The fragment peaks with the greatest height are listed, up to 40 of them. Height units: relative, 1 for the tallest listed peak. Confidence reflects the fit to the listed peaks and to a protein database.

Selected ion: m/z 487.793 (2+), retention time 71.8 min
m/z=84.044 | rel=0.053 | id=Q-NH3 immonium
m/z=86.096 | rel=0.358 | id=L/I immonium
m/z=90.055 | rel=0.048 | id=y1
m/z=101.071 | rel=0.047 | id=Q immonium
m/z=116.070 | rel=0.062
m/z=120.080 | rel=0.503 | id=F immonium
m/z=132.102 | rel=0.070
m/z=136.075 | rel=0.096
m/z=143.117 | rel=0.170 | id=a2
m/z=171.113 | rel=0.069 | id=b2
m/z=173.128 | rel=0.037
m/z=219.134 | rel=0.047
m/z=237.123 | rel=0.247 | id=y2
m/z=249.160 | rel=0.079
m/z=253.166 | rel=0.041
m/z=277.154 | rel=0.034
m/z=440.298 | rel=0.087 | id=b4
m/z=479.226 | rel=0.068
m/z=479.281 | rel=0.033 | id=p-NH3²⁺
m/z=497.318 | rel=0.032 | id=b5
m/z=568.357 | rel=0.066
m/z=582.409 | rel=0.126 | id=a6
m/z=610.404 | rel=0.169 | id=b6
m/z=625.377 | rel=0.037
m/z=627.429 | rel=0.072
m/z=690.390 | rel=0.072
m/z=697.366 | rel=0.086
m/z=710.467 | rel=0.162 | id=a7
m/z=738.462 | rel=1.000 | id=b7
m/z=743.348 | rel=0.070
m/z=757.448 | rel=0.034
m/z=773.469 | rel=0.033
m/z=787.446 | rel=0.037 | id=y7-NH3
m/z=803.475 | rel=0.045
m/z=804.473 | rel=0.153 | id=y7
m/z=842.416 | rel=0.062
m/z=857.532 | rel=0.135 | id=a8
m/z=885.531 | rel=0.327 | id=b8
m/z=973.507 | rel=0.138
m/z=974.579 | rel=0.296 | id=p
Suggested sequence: GIIRGLQFA
Match confidence: 0.99
PTMs: none | Chemical formula: C45H75N13O11 | Calculated mass: 973.5709 Da | Matched intensity: 76% | Backbone bonds with an ion: 6 of 8 | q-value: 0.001 | Species: Homo sapiens | Observed mass: 973.571 Da | Stretches of unproven order: G1-I2, I3-R4

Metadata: The sample originates from Homo sapiens. Sample conditions: run type: fraction series; strain: SK-N-MC expressing HLA-A*02:01; material: cells; health: Ewing sarcoma; treatment: untreated; extract: HLA class I peptides (bb7.2 immunoprecipitation); fraction: 5. Digestion enzyme: none used. The mass spectrometer used for acquisition was Orbitrap Fusion.